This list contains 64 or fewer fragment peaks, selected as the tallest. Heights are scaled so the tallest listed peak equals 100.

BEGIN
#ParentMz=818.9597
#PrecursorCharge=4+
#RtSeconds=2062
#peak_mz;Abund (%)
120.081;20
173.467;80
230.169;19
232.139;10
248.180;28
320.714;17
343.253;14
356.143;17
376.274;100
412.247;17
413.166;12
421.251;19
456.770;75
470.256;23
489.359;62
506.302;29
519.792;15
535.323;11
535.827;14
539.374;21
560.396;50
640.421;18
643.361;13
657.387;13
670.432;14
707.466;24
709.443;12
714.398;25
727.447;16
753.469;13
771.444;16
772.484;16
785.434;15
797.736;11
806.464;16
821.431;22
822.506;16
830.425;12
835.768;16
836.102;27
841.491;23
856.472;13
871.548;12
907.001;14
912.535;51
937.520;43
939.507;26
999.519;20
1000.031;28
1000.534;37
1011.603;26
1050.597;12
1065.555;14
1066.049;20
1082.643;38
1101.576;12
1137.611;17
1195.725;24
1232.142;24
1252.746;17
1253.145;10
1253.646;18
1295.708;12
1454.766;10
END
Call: (tmt)-IPVTSNAVALGPEEVLASGTSIDDFAIK(tmt), 0.90
PTMs: a TMT 6/10/11-plex tag on the N-terminus and a TMT 6/10/11-plex tag on K28; Molecular formula: C141[13C]8H244N32[15N]2O47; Share of listed intensity explained: 42%; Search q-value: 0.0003; Source protein: Uncharacterized protein (CTHT_0016070, G0S258); Protein's organism: Chaetomium thermophilum; Residues whose order the peaks leave open: P2-V3, P12-S18, G19-S21
Marked peaks:
ion	m/z
y1 +K(tmt)	376.274
y2 +I	489.359
y3 +A	560.396
y4 +F	707.466
y6 +DD	937.520
y7 +I	1050.597
y10 +GTS	1295.708
b1 +(tmt)-I	343.253
b3 +PV	539.374
b4 +T	640.421
b5 +S	727.447
b6 +N	841.491
b7 +A	912.535
b8 +V	1011.603
b9 +A	1082.643
b10 +L	1195.725
b11 +G	1252.746
b5-H2O	709.443
int. PEE	356.143
int. GPEE	413.166
F immonium	120.081
intact tag	230.169

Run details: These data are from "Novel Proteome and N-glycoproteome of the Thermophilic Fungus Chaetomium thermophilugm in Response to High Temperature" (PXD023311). Taxon: Thermochaetoides thermophila. Conditions of this sample: strain: CGMCC 3.17990; material: mycelium; medium: CCM medium; time: 3 days growth; temperature: 30, 50 and 55 °C mixed in one TMT set; fraction: 4. Protein cleavage by trypsin. Mass spectrometer: Q Exactive Plus. Fragmentation method: HCD.